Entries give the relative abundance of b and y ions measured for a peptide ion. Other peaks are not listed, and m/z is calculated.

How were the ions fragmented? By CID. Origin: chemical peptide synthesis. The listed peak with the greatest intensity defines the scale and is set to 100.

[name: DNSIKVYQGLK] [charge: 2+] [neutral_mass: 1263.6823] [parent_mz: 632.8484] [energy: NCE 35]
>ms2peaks
230.077   9 b2,
260.197   3 y2,
317.109   25 b3,
317.218   25 y3,
329.182   1 b6++,
354.208   1 y6++,
418.255   6 y7++,
430.193   6 b4,
445.277   9 y4,
474.743   5 b8++,
474.797   5 y8++,
503.254   5 b9++,
518.313   39 y9++,
558.288   8 b5,
575.335   100 y10++,
608.340   48 y5,
657.357   16 b6,
707.409   67 y6,
820.420   7 b7,
835.504   91 y7,
948.479   25 b8,
948.588   25 y8,
1005.500   14 b9,
1035.620   9 y9,
1118.584   18 b10

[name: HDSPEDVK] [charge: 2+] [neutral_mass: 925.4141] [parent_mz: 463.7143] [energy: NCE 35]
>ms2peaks
147.113   13 y1,
219.093   3 b4++,
245.629   1 y4++,
246.181   67 y2,
253.093   19 b2,
283.614   1 b5++,
294.155   7 y5++,
337.671   4 y6++,
340.125   5 b3,
341.127   4 b6++,
361.208   3 y3,
390.662   11 b7++,
395.185   1 y7++,
437.178   17 b4,
490.251   1 y4,
566.221   9 b5,
587.304   13 y5,
674.336   21 y6,
681.247   100 b6,
780.316   14 b7,
789.362   17 y7

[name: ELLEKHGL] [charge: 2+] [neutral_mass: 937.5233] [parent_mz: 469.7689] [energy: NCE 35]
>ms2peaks
189.123   19 y2,
243.134   49 b2,
292.164   2 y5++,
326.182   24 y3,
348.706   46 y6++,
356.218   7 b3,
375.711   4 b6++,
404.222   75 b7++,
405.248   43 y7++,
454.277   44 y4,
485.261   7 b4,
583.320   63 y5,
613.356   2 b5,
696.404   100 y6,
750.414   4 b6,
807.436   7 b7,
809.488   1 y7

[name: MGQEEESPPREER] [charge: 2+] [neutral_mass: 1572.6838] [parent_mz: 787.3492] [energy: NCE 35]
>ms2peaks
304.162   54 y2,
317.128   7 b3,
392.209   5 y6++,
433.204   13 y3,
435.725   29 y7++,
446.170   4 b4,
500.246   27 y8++,
564.768   41 y9++,
571.251   2 b10++,
575.213   6 b5,
589.305   3 y4,
629.289   10 y10++,
686.358   20 y5,
693.318   3 y11++,
700.293   5 b12++,
704.256   19 b6,
721.829   6 y12++,
783.411   1 y6,
791.288   2 b7,
870.443   75 y7,
888.340   3 b8,
985.393   2 b9,
999.485   10 y8,
1128.528   3 y9,
1141.494   13 b10,
1257.571   2 y10,
1270.537   100 b11,
1399.579   55 b12,
1442.651   1 y12

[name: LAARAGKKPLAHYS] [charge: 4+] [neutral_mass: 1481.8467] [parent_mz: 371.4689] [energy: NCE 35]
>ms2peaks
106.050   1 y1,
185.128   3 b2,
206.637   1 b4++,
239.108   1 y4++,
242.156   1 b5++,
256.166   1 b3,
266.177   1 b8+++,
269.113   4 y2,
295.650   1 y5++,
334.714   1 b7++,
336.222   1 b10+++,
344.177   5 y6++,
357.870   1 y10+++,
359.901   3 b11+++,
398.761   3 b8++,
405.588   18 b12+++,
406.172   18 y3,
408.224   2 y7++,
409.903   1 y11+++,
412.267   1 b4,
433.582   62 y12+++,
447.288   1 b9++,
457.261   100 y13+++,
459.942   4 b13+++,
472.272   1 y8++,
477.209   1 y4,
483.304   1 b5,
500.782   1 y9++,
503.830   1 b10++,
536.301   1 y10++,
539.348   1 b11++,
540.325   1 b6,
590.293   1 y5,
607.878   1 b12++,
614.352   1 y11++,
668.420   1 b7,
685.389   1 y13++,
687.346   2 y6,
689.409   1 b13++,
796.515   1 b8,
815.441   1 y7,
893.568   1 b9

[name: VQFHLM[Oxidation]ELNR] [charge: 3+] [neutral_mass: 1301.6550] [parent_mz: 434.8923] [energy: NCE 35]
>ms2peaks
175.119   3 y1,
228.134   19 b2,
256.634   1 b4++,
266.148   1 y4++,
289.162   2 y2,
313.176   1 b5++,
339.666   2 y5++,
375.203   2 b3,
386.694   4 b6++,
396.208   8 y6++,
402.246   7 y3,
451.215   2 b7++,
464.737   9 y7++,
507.758   1 b8++,
512.262   2 b4,
531.289   16 y4,
538.271   100 y8++,
602.301   38 y9++,
625.346   1 b5,
678.324   2 y5,
772.381   1 b6,
791.408   5 y6,
901.424   1 b7,
928.467   1 y7

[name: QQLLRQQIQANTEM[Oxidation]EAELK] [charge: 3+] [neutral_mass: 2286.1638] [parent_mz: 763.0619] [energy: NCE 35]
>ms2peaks
257.124   7 b2,
260.197   23 y2,
320.200   2 b5++,
370.208   7 b3,
384.230   9 b6++,
389.239   12 y3,
433.202   4 y7++,
448.259   25 b7++,
460.277   16 y4,
483.293   9 b4,
504.801   27 b8++,
540.747   10 y9++,
568.830   17 b9++,
576.266   12 y10++,
589.319   11 y5,
604.349   38 b10++,
639.394   13 b5,
640.295   34 y11++,
661.370   28 b11++,
711.894   21 b12++,
736.355   100 y6,
767.452   11 b6,
776.416   5 b13++,
849.933   3 b14++,
865.397   52 y7,
895.511   16 b7,
902.947   38 y15++,
914.455   7 b15++,
949.973   20 b16++,
959.489   26 y16++,
966.445   38 y8,
1008.595   20 b8,
1014.494   42 b17++,
1016.031   61 y17++,
1071.036   47 b18++,
1080.060   11 y18++,
1080.488   52 y9,
1136.653   8 b9,
1151.525   49 y10,
1207.691   5 b10,
1279.583   29 y11,
1392.667   4 y12,
1422.781   1 b12

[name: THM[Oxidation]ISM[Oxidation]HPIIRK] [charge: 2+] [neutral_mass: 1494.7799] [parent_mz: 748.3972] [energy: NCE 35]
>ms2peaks
239.114   32 b2,
303.214   16 y2,
386.149   23 b3,
416.298   10 y3,
435.683   9 b7++,
499.233   21 b4,
499.284   21 y8++,
529.382   7 y4,
540.752   2 b9++,
555.826   8 y9++,
586.265   10 b5,
597.294   43 b10++,
626.435   100 y5,
629.344   75 y10++,
675.344   95 b11++,
733.301   19 b6,
763.494   32 y6,
870.360   37 b7,
910.529   12 y7,
967.412   2 b8,
997.561   42 y8,
1080.496   8 b9,
1110.645   40 y9,
1193.581   30 b10,
1257.681   22 y10,
1349.682   3 b11

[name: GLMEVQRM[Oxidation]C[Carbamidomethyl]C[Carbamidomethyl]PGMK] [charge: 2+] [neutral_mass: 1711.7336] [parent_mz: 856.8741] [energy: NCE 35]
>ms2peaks
278.153   5 y2,
335.175   12 y3,
431.196   19 b4,
432.228   62 y4,
450.166   32 y7++,
481.233   29 b8++,
528.216   16 y8++,
530.264   41 b5,
561.249   10 b9++,
592.246   41 y9++,
592.258   41 y5,
641.780   40 y10++,
658.323   34 b6,
689.790   13 b11++,
706.301   18 y11++,
718.301   27 b12++,
752.289   48 y6,
771.821   56 y12++,
783.821   64 b13++,
814.424   84 b7,
828.363   100 y13++,
899.324   5 y7,
961.459   17 b8,
1055.425   47 y8,
1121.490   15 b9,
1183.484   20 y9,
1281.521   83 b10,
1282.552   43 y10,
1378.573   4 b11,
1435.595   16 b12,
1542.635   2 y12,
1566.635   13 b13